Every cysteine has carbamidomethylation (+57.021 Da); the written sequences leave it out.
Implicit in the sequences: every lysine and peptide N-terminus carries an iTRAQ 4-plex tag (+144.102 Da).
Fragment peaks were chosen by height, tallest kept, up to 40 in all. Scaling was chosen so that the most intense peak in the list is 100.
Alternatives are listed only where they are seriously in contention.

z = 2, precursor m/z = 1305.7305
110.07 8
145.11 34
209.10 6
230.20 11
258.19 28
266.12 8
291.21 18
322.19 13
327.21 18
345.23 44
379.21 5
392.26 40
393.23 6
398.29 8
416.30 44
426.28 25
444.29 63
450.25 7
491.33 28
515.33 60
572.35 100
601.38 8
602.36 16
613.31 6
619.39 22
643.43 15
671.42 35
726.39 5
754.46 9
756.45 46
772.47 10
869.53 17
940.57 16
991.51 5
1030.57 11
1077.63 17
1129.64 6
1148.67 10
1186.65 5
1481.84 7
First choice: ISVAGVTSGNVGYLAHAIHQVTK
Confidence in the match: near certain, 99%
Monoisotopic mass: 2609.4533 Da
Precursor mass error: -2.6 ppm
Explained intensity: 97%
Cleavages seen: 19 of 22
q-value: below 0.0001
Order not fixed by the main ion series: S8-N10, Y13-L14
Labelled peaks:
110.07 8 imm. H
145.11 34 tag ion
209.10 6 internal AH
230.20 11 a1
258.19 28 b1
266.12 8 internal HQ
291.21 18 y1
322.19 13 internal LAH
327.21 18 b2-H2O
345.23 44 b2
379.21 5 internal IHQ
392.26 40 y2
393.23 6 internal LAHA
398.29 8 unknown
416.30 44 a3
426.28 25 b3-H2O
444.29 63 b3
450.25 7 internal AIHQ
491.33 28 y3
515.33 60 b4
572.35 100 b5
601.38 8 y4-H2O
602.36 16 y4-NH3
613.31 6 unknown
619.39 22 y4
643.43 15 a6
671.42 35 b6
726.39 5 unknown
754.46 9 b7-H2O
756.45 46 y5
772.47 10 b7
869.53 17 y6
940.57 16 y7
991.51 5 unknown
1030.57 11 b10
1077.63 17 y8
1129.64 6 b11
1148.67 10 y9
1186.65 5 b12
1481.84 7 y12

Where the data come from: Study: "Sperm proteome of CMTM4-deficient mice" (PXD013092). The biological material was derived from Mus musculus. Recorded for this sample: material: sperm; itraq mix: Cmtm4 knockout and wild type. The enzyme used for digestion was trypsin. Acquired on Q Exactive.